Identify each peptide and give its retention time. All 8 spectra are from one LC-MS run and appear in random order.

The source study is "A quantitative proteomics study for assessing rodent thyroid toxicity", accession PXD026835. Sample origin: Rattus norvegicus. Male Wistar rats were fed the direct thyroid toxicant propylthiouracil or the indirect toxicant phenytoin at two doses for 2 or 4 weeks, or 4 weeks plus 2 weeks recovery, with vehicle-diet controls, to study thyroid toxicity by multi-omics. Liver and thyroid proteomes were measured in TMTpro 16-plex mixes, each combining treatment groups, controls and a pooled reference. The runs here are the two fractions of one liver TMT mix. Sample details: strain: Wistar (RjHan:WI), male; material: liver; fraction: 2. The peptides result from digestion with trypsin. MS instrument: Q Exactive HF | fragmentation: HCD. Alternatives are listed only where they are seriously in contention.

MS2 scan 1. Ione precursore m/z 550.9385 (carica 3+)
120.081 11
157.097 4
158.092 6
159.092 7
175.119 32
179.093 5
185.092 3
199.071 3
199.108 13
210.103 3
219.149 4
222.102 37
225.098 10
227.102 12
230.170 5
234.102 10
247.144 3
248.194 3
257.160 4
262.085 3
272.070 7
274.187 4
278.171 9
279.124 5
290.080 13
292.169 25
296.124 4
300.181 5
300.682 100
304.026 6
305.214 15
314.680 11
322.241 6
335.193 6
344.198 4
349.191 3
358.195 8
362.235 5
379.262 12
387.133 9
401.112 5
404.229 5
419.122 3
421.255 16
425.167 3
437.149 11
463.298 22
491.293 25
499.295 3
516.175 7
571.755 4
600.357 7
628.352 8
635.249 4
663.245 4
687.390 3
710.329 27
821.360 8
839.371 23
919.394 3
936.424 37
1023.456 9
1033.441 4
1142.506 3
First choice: (tmtpro)-WHSPEC(cam)EFVR
Confidence in the match: 99%
Marked peaks: 175.12 is y(1)+, 274.19 is y(2)+, 421.26 is y(3)+, 710.33 is y(5)+, 839.37 is y(6)+, 936.42 is y(7)+, 1023.46 is y(8)+, 491.29 is b(1)+, 628.35 is b(2)+, 314.68 is b(2)++, 358.20 is b(3)++, 158.09 is y(1)-NH3+, 257.16 is y(2)-NH3+, 404.23 is y(3)-NH3+, 821.36 is y(6)-H2O+, 919.39 is y(7)-NH3+, 1142.51 is y(9)-H2O+, 571.76 is y(9)-H2O++, 349.19 is b(3)-H2O++, 463.30 is a(1)+, 600.36 is a(2)+, 687.39 is a(3)+, 157.10 is internal SP-CO, 185.09 is internal SP, 199.11 is internal PE-CO, 219.15 is internal FV-CO, 225.10 is internal HS, 227.10 is internal PE, 247.14 is internal FV, 262.09 is internal EC(cam)-CO, 272.07 is internal EC(cam)-H2O, 290.08 is internal EC(cam), 387.13 is internal PEC(cam), 401.11 is internal EC(cam)E-H2O, 419.12 is internal EC(cam)E, 437.15 is internal C(cam)EF, 516.18 is internal PEC(cam)E, 663.25 is internal PEC(cam)EF, 120.08 is F immonium, 159.09 is W immonium, 305.21 is whole tag
RT (min): 56.1

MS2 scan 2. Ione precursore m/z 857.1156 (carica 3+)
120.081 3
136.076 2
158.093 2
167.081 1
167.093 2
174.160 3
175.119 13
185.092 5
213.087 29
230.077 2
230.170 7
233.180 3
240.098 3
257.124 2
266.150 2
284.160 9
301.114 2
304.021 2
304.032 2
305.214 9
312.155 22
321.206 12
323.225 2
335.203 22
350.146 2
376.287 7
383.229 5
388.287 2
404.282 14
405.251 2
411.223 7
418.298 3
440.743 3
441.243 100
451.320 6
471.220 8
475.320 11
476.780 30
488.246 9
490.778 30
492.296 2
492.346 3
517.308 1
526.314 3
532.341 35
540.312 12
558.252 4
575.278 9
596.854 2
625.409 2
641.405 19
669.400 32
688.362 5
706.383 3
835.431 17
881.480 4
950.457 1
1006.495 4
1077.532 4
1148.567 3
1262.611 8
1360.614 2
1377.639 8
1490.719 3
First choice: (tmtpro)-VAGHPDVVIN(deam)NAAGNFISPSER
Confidence in the match: 95%
Marked peaks: 175.12 is y(1)+, 488.25 is y(4)+, 575.28 is y(5)+, 688.36 is y(6)+, 835.43 is y(7)+, 1006.50 is y(9)+, 1077.53 is y(10)+, 1148.57 is y(11)+, 1262.61 is y(12)+, 1377.64 is y(13)+, 1490.72 is y(14)+, 404.28 is b(1)+, 475.32 is b(2)+, 532.34 is b(3)+, 669.40 is b(4)+, 335.20 is b(4)++, 881.48 is b(6)+, 441.24 is b(6)++, 490.78 is b(7)++, 540.31 is b(8)++, 596.85 is b(9)++, 158.09 is y(1)-NH3+, 471.22 is y(4)-NH3+, 558.25 is y(5)-NH3+, 1360.61 is y(13)-NH3+, 376.29 is a(1)+, 641.41 is a(4)+, 167.08 is internal SP-H2O, 185.09 is internal SP, 213.09 is internal PD, 230.08 is internal N(deam)N, 257.12 is internal NAA, 301.11 is internal N(deam)NA, 312.16 is internal PDV, 350.15 is internal HPD, 411.22 is internal PDVV, 120.08 is F immonium, 305.21 is whole tag
RT (min): 72.8

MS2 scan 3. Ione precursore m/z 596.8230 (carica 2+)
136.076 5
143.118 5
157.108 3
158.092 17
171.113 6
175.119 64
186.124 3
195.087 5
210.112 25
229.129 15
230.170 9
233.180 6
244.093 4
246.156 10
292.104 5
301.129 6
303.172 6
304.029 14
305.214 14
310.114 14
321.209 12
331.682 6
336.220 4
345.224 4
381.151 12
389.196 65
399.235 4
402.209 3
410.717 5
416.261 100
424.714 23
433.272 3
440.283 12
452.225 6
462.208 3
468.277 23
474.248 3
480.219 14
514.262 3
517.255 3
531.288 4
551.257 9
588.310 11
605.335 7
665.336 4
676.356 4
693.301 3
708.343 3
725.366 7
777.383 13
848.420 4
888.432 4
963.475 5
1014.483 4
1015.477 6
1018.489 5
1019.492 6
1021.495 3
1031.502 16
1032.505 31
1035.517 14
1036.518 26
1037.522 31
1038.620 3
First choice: (tmtpro)-YHGDAVAR
Confidence in the match: 99%
Marked peaks: 175.12 is y(1)+, 246.16 is y(2)+, 345.22 is y(3)+, 416.26 is y(4)+, 531.29 is y(5)+, 588.31 is y(6)+, 725.37 is y(7)+, 468.28 is b(1)+, 605.34 is b(2)+, 777.38 is b(4)+, 389.20 is b(4)++, 848.42 is b(5)+, 424.71 is b(5)++, 474.25 is b(6)++, 157.11 is y(1)-H2O+, 158.09 is y(1)-NH3+, 229.13 is y(2)-NH3+, 399.24 is y(4)-NH3+, 514.26 is y(5)-NH3+, 708.34 is y(7)-NH3+, 440.28 is a(1)+, 143.12 is internal AV-CO, 171.11 is internal AV, 195.09 is internal HG, 244.09 is internal GDA, 310.11 is internal HGD, 381.15 is internal HGDA, 136.08 is Y immonium, 305.21 is whole tag
RT (min): 23.0

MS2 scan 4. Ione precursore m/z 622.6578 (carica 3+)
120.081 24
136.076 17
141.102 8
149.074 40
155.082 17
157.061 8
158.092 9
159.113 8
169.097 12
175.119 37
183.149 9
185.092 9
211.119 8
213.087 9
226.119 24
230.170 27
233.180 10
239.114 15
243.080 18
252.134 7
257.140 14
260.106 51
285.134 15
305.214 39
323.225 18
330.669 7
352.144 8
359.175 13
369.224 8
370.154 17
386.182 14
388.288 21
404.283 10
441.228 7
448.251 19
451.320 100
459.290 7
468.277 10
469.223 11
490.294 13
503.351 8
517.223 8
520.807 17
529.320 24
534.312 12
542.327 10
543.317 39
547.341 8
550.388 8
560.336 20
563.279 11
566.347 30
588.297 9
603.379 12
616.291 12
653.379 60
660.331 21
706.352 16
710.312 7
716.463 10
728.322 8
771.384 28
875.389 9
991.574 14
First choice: MQVMTHFPGAISDK(tmtpro)
Confidence in the match: 99%
Marked peaks: 451.32 is y(1)+, 566.35 is y(2)+, 653.38 is y(3)+, 991.57 is y(7)+, 260.11 is b(2)+, 359.18 is b(3)+, 728.32 is b(6)+, 875.39 is b(7)+, 243.08 is b(2)-NH3+, 710.31 is b(6)-H2O+, 226.12 is internal PGA, 352.14 is internal MTH-H2O, 370.15 is internal MTH, 386.18 is internal THF, 469.22 is internal VMTH, 517.22 is internal MTHF, 120.08 is F immonium, 305.21 is whole tag
RT (min): 64.5

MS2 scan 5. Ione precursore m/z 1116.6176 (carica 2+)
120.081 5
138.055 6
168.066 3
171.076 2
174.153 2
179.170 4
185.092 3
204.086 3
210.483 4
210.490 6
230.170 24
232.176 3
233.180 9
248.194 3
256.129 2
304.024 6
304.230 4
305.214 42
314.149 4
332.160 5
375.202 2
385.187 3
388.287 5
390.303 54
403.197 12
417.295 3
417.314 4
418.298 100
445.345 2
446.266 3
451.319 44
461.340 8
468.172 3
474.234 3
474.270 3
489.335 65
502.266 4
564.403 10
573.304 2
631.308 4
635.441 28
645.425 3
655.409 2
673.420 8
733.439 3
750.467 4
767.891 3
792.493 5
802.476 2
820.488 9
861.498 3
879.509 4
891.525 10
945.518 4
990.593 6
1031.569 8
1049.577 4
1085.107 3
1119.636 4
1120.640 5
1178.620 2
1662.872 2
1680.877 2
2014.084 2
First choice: (tmtpro)-IAPSFAVESM(ox)EDALK(tmtpro)
Confidence in the match: 90%
Marked peaks: 451.32 is y(1)+, 564.40 is y(2)+, 635.44 is y(3)+, 750.47 is y(4)+, 879.51 is y(5)+, 418.30 is b(1)+, 489.34 is b(2)+, 673.42 is b(4)+, 820.49 is b(5)+, 891.53 is b(6)+, 990.59 is b(7)+, 1119.64 is b(8)+, 733.44 is y(4)-NH3+, 861.50 is y(5)-H2O+, 1049.58 is y(7)-CH4SO+, 1178.62 is y(8)-CH4SO+, 655.41 is b(4)-H2O+, 802.48 is b(5)-H2O+, 390.30 is a(1)+, 461.34 is a(2)+, 645.43 is a(4)+, 792.49 is a(5)+, 185.09 is internal PS, 256.13 is internal APS, 314.15 is internal PSF-H2O, 332.16 is internal PSF, 403.20 is internal APSF, 502.27 is internal PSFAV, 631.31 is internal PSFAVE, 120.08 is F immonium, 305.21 is whole tag, 1120.64 is b(8)+ isotope
RT (min): 71.9

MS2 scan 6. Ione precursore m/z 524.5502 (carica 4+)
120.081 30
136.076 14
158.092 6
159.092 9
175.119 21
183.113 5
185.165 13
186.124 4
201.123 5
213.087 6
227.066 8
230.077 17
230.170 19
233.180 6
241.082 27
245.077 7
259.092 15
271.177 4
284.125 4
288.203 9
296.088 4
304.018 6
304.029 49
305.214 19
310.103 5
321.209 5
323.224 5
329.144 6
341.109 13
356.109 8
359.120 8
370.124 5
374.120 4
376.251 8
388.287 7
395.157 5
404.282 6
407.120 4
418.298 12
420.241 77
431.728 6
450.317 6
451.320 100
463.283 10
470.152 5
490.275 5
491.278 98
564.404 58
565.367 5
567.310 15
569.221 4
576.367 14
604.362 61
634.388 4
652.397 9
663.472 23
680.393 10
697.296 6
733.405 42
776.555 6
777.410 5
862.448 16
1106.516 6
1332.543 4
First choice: (tmtpro)-DALEEEDNVLVLK(tmtpro)
Confidence in the match: 99%
Marked peaks: 451.32 is y(1)+, 564.40 is y(2)+, 663.47 is y(3)+, 776.56 is y(4)+, 420.24 is b(1)+, 491.28 is b(2)+, 604.36 is b(3)+, 733.41 is b(4)+, 862.45 is b(5)+, 1106.52 is b(7)+, 463.28 is a(2)+, 576.37 is a(3)+, 227.07 is internal ED-H2O, 230.08 is internal DN, 241.08 is internal EE-H2O, 245.08 is internal ED, 259.09 is internal EE, 329.14 is internal DNV, 341.11 is internal EDN-H2O, 356.11 is internal EED-H2O, 359.12 is internal EDN, 374.12 is internal EED, 305.21 is whole tag
RT (min): 90.5

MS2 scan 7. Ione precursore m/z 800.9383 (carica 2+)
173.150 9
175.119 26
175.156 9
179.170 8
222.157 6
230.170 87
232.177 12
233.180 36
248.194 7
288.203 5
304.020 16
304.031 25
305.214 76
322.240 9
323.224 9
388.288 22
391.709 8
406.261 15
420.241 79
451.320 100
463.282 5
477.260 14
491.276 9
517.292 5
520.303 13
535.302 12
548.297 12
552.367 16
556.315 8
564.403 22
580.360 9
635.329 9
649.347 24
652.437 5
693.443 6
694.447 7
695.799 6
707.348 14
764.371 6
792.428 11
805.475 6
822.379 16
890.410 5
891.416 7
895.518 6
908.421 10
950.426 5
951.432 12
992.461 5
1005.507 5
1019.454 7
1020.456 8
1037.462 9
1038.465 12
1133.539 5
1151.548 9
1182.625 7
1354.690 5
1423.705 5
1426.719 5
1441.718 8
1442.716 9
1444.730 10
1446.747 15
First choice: (tmtpro)-DATN(deam)DQVTK(tmtpro)
Confidence in the match: 95%
Marked peaks: 451.32 is y(1)+, 552.37 is y(2)+, 420.24 is b(1)+, 491.28 is b(2)+, 707.35 is b(4)+, 822.38 is b(5)+, 463.28 is a(2)+, 792.43 is precursor-NH3++, 305.21 is whole tag
RT (min): 43.3

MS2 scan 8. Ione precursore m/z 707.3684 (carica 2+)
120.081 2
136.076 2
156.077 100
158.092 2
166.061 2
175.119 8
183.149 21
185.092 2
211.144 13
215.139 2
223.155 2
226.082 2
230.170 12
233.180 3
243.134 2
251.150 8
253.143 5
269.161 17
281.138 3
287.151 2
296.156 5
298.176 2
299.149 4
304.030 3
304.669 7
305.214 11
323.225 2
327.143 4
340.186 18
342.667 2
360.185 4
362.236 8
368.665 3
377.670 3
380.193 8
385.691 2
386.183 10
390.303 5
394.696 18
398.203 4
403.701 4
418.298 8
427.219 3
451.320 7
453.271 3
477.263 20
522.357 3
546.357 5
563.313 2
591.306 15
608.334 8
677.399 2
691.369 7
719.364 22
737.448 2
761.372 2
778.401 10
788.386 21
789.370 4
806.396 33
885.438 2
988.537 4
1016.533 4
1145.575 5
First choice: (tmtpro)-GDNQSPIELH
Confidence in the match: 99%
Marked peaks: 156.08 is y(1)+, 269.16 is y(2)+, 398.20 is y(3)+, 608.33 is y(5)+, 362.24 is b(1)+, 477.26 is b(2)+, 591.31 is b(3)+, 719.36 is b(4)+, 806.40 is b(5)+, 1016.53 is b(7)+, 1145.58 is b(8)+, 251.15 is y(2)-H2O+, 380.19 is y(3)-H2O+, 403.70 is y(7)-NH3++, 788.39 is b(5)-H2O+, 789.37 is b(5)-NH3+, 885.44 is b(6)-H2O+, 563.31 is a(3)+, 691.37 is a(4)+, 778.40 is a(5)+, 988.54 is a(7)+, 183.15 is internal PI-CO, 185.09 is internal SP, 211.14 is internal PI, 215.14 is internal IE-CO, 243.13 is internal IE, 298.18 is internal SPI, 340.19 is internal PIE, 427.22 is internal SPIE, 453.27 is internal PIEL, 305.21 is whole tag
RT (min): 51.6